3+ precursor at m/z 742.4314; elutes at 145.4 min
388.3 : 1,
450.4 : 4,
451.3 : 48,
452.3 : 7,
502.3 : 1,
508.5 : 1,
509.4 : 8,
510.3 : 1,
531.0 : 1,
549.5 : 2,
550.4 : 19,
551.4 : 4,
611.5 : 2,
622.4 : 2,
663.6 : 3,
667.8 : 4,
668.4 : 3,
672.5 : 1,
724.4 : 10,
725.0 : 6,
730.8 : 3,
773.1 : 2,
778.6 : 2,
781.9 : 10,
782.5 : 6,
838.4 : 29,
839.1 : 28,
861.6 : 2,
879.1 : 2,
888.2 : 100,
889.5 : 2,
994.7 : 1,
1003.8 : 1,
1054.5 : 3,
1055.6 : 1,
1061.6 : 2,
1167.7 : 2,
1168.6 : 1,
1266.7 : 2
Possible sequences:
1. [TMTpro]-GFPPSASLC[Carbamidomethyl]LLDLVK[TMTpro] [0.99]
Modified residues: a TMTpro tag on the N-terminus, carbamidomethylation on C9 and a TMTpro tag on K15
Molecular formula: C90[13C]14H171N19[15N]4O27S
Monoisotopic mass: 2224.2787 Da
Precursor error: -2.8 ppm
Share of listed intensity explained: 76%
Bonds covered: 8 of 14
Precursor neutral mass: 2224.272 Da
Order not shown by the fragments: G1-F2, P3-A6, S7-L8, C9-L10
Fragment ions: 451.3 [y1] | 452.3 [y1 13C] | 509.4 [b2] | 510.3 [b2 13C] | 550.4 [y2] | 551.4 [y2 13C] | 663.6 [y3] | 667.8 [b10++] | 724.4 [b11++] | 778.6 [y4] | 781.9 [b12++] | 838.4 [b13++] | 861.6 [b6] | 888.2 [b14++] | 1061.6 [b8]

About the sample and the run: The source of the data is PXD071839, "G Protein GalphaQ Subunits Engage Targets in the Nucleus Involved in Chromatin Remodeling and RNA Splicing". Organism: Homo sapiens. Cleavage enzyme: trypsin. Setup: Orbitrap Fusion, CID. Fragments were measured at unit resolution, so match them within 0.5 m/z.